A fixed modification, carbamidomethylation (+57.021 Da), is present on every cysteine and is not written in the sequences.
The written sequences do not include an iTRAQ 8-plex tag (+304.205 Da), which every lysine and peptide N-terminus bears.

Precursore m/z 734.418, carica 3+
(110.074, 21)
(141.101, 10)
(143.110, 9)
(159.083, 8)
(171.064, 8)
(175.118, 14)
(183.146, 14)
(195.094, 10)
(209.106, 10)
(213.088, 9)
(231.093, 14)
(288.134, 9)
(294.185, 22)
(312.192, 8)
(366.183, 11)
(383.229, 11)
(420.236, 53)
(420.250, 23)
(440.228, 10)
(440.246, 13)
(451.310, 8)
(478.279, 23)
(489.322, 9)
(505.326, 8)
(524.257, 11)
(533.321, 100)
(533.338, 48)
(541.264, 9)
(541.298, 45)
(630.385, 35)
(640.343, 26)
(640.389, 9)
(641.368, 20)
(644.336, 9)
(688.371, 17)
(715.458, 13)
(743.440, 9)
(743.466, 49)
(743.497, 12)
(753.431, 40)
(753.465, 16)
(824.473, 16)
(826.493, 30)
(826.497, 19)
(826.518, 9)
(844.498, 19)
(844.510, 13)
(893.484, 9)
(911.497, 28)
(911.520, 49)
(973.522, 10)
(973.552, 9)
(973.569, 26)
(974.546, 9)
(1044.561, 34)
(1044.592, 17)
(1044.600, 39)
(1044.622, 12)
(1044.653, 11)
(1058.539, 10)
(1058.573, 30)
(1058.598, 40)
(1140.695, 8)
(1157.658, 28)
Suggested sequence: DLPITEAVFSALVTGHAR
Confidence in the match: 90%
Chemical formula: C92[13C]7H161N26[15N]O29; Cleavages seen: 14 of 17; From protein: Leucine-rich PPR motif-containing protein, mitochondrial (Lrpprc, Q6PB66); Position in protein: 226-243; Organism: Mus musculus; Observed mass: 2200.232 Da
Fragment ions: Imm-H 110.074; y1 175.118; internal PIT 312.192; y3-NH3 366.183; b1 420.236; y4 440.228; a2 505.326; y5-NH3 524.257; b2 533.321; b3 630.385; y6 640.343; b4 743.466; y7 753.431; y8 824.473; b5-H2O 826.497; b5 844.510; y9-H2O 893.484; y9 911.497; b6 973.552; b7 1044.592; y10 1058.573; y11 1157.658

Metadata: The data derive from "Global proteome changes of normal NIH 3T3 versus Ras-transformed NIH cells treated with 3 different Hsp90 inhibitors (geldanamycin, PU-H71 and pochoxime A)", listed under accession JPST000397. Organism of origin: Mus musculus. The sample: material: cultured fibroblast cells; time: 24 h treatment; medium: DMEM with 10% fetal bovine serum; mixed in run: normal NIH-3T3 and Ras-transformed NIH-3T3 cells treated with vehicle (DMSO), geldanamycin, PU-H71 or pochoxime A. Protein cleavage by trypsin. The data come from TripleTOF 5600.